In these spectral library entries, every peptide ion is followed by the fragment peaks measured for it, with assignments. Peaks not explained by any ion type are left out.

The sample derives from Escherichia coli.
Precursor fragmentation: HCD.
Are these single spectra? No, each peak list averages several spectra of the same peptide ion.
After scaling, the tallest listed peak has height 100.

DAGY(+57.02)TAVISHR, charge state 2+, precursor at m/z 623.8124
• m/z 110.072 (41) Imm-H
• m/z 136.076 (28) Imm-Y
• m/z 159.077 (58) a_2
• m/z 175.119 (83) y_1
• m/z 187.072 (52) b_2
• m/z 244.093 (54) b_3
• m/z 312.179 (13) y_2
• m/z 371.230 (11) int AVIS
• m/z 399.212 (47) y_3
• m/z 464.178 (15) b_4
• m/z 512.296 (53) y_4
• m/z 530.779 (16) y_9++
• m/z 611.365 (33) y_5
• m/z 614.807 (10) precursor-H2O++
• m/z 682.401 (67) y_6
• m/z 783.450 (92) y_7
• m/z 848.411 (100) b_8
• m/z 1003.543 (18) y_8
• m/z 1060.556 (33) y_9
Estimated probability: 0.99